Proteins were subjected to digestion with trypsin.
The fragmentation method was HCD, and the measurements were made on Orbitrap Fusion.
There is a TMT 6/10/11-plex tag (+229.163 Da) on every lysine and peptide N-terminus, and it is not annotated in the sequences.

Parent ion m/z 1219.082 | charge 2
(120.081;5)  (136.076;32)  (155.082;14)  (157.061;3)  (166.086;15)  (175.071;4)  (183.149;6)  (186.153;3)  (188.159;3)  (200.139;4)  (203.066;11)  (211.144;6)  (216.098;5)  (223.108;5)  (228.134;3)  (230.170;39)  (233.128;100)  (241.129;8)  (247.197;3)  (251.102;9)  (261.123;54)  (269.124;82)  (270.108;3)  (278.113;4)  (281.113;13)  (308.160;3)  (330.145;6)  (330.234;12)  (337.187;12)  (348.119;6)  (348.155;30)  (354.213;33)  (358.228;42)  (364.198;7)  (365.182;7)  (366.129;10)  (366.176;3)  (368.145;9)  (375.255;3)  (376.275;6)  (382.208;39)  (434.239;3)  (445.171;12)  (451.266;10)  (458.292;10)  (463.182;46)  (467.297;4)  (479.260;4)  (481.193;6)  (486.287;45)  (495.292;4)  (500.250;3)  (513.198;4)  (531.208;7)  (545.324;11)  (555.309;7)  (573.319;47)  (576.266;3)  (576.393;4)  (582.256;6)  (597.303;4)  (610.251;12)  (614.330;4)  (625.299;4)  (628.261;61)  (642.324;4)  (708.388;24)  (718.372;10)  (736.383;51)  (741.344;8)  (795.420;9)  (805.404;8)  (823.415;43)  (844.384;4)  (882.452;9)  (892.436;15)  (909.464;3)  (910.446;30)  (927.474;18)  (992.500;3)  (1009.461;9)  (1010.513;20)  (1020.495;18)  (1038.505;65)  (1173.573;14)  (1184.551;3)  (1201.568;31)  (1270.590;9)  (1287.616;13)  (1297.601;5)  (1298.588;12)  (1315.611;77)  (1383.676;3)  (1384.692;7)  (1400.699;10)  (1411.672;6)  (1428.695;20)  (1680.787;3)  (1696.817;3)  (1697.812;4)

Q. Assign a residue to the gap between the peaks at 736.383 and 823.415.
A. Measured gap 87.032 versus residue mass 87.032: a match to serine (S).

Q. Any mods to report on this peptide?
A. No reportable modification.

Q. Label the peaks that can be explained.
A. 166.09: y1 +F; 281.11: y2 +D; 368.15: y3 +S; 531.21: y4 +Y; 628.26: y5 +P; 741.34: y6 +L; 1009.46: y9 +PGN; 358.23: b1 +Q; 486.29: b2 +Q; 573.32: b3 +S; 736.38: b4 +Y; 823.42: b5 +S; 910.45: b6 +S; 1038.51: b7 +Q; 1201.57: b8 +Y; 1315.61: b9 +N; 1428.70: b10 +L; 1696.82: b13 +PGN; 513.20: y4-18; 610.25: y5-18; 555.31: b3-18; 718.37: b4-18; 805.40: b5-18; 892.44: b6-18; 1020.50: b7-18; 1184.55: b8-17; 1297.60: b9-18; 1298.59: b9-17; 1411.67: b10-17; 330.23: a1; 458.29: a2; 545.32: a3; 708.39: a4; 795.42: a5; 882.45: a6; 1010.51: a7; 1173.57: a8; 1287.62: a9; 1400.70: a10; 155.08: int. PG; 157.06: int. SS-18; 175.07: int. SS; 183.15: int. LP-28; 200.14: int. NL-28; 203.07: int. SD; 211.14: int. LP; 216.10: int. QS; 223.11: int. SY-28; 228.13: int. NL; 233.13: int. PY-28; 251.10: int. SY; 261.12: int. PY; 269.12: int. PGN; 278.11: int. YN; 330.15: int. PYS-18; 348.12: int. YSD-18; 348.16: int. PYS; 366.13: int. YSD; 382.21: int. NLPG; 463.18: int. PYSD; 479.26: int. PGNLP; 642.32: int. PGNLPY; 120.08: immonium F; 136.08: immonium Y; 230.17: intact tag; 1697.81: b13 iso1

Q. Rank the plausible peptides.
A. QQSYSSQYNLPGNLPYSDF (confidence 0.99)

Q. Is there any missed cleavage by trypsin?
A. None were missed.

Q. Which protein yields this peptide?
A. Uncharacterized protein, isoform L (Dmel\CG1674, H9XVM9), residues 887 to 905; number of other genes with the same peptide: 2.

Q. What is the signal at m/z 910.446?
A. Identity of m/z 910.446: b6 - the first 6 residues (QQSYSS), charge 1+.

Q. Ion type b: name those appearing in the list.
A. b1, b2, b3, b4, b5, b6, b7, b8, b9, b10 and b13.